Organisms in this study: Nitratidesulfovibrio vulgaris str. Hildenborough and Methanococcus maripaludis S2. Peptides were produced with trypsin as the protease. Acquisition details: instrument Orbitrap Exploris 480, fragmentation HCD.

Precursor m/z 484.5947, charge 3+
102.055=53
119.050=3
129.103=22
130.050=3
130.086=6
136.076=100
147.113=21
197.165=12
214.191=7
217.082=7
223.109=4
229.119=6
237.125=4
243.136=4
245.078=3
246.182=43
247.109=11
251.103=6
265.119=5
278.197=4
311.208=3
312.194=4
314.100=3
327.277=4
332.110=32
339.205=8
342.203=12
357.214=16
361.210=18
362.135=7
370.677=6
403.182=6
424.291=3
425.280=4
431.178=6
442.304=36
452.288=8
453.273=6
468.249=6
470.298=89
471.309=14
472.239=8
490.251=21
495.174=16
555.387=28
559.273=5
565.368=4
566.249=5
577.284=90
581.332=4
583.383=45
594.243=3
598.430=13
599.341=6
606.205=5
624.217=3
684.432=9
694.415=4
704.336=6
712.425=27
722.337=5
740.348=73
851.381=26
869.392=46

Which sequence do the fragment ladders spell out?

At charge 3+, a precursor m/z of 484.5947 gives a neutral mass of 1450.762 Da.

y ladder, starting at 19.018 for water plus a proton, read from the C-terminus:
y1 147.113: +128.095 = K
y2 246.182: +99.069 = V
y3 361.210: +115.028 = D
y4 490.251: +129.041 = E
y5 577.284: +87.033 = S
y6 740.348: +163.064 = Y
y7 869.392: +129.044 = E
MH+ minus the last y ion: 582.38 = an unresolved gap

b fragments, read from the N-terminus, starting with one proton (1.007):
b? 357.214: +356.207 = an unresolved gap
b? 470.298: +113.084 = L/I
b? 583.383: +113.085 = L/I
b? 712.425: +129.042 = E

These steps get as far as <gap 356.207>LLEYSEDVK, leaving the gaps open. Each L may be isoleucine.

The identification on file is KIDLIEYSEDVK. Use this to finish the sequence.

KID accounts for the 356.207 gap (calc. 356.206).
The whole peptide comes to 1450.756 Da, against 1450.762 measured.

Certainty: 0.99
Fragment ions:
102.06: imm. E
129.10: y1-H2O
130.09: y1-NH3
136.08: imm. Y
147.11: y1
214.19: a2
217.08: int(SE)
223.11: int(YS-CO)
229.12: int(ID)
243.14: int(IE)
245.08: int(ED)
246.18: y2
251.10: int(YS)
314.10: int(SED-H2O)
332.11: int(SED)
339.21: b3-H2O
342.20: int(IDL)
357.21: b3
361.21: y3
370.68: y6²⁺
431.18: int(SEDV)
442.30: a4
452.29: b4-H2O
453.27: b4-NH3
470.30: b4
472.24: y4-H2O
490.25: y4
495.17: int(YSED)
555.39: a5
559.27: y5-H2O
565.37: b5-H2O
577.28: y5
583.38: b5
684.43: a6
694.42: b6-H2O
712.43: b6
722.34: y6-H2O
740.35: y6
851.38: y7-H2O
869.39: y7